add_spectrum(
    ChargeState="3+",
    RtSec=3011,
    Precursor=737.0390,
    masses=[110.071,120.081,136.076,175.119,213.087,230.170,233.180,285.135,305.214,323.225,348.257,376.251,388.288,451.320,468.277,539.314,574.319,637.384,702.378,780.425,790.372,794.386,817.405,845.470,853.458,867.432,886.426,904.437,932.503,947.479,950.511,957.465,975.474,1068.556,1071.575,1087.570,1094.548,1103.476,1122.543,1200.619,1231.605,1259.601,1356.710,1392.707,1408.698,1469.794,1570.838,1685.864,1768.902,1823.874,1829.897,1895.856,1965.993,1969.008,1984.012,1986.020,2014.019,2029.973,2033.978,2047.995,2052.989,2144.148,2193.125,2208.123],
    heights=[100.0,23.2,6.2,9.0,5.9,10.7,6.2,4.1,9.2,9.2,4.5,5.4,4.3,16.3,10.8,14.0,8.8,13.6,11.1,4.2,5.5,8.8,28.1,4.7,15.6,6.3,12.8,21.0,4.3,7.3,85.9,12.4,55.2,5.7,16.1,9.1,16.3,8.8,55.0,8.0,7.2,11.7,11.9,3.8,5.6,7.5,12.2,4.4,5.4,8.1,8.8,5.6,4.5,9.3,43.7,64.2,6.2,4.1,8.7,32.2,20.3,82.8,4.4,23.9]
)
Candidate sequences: {"[TMTpro]-YAYDSAFHPDTGEK[TMTpro]": "secure"}
Mods: a TMTpro tag on the N-terminus and a TMTpro tag on K14 | Chemical formula: C88[13C]14H147N19[15N]4O31 | Calculated mass: 2208.0984 Da | Mass error: -1.5 ppm | Intensity explained: 53% | Organism: Rattus norvegicus | Precursor neutral mass: 2208.095 Da | Residues whose order the peaks leave open: D10-T11, G12-E13
Peak assignments:
451.320: y1
637.384: y3
853.458: y5
950.511: y6
1087.570: y7
1392.707: y10
468.277: b1
539.314: b2
702.378: b3
817.405: b4
904.437: b5
975.474: b6
1122.543: b7
1259.601: b8
932.503: y6-H2O
886.426: b5-H2O
957.465: b6-H2O
947.479: a6
1094.548: a7
1231.605: a8
213.087: int(PD)
285.135: int(FH)
110.071: imm(H)
120.081: imm(F)
136.076: imm(Y)
305.214: intact tag
Probably mixed in: [TMTpro]-AM[Oxidation]DTLGVEYGDK[TMTpro]ER (3+), giving y1 175.119, y6 1071.575, y7 1200.619, y9 1356.710, y10 1469.794, y11 1570.838, y12 1685.864

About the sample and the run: Taxon: Rattus norvegicus. The sample: material: hippocampus; time: aged (70 weeks old at start); tmt mix: ethanol gavage and water gavage rats; fraction: 21. The digestion used trypsin. MS used: Q Exactive HF.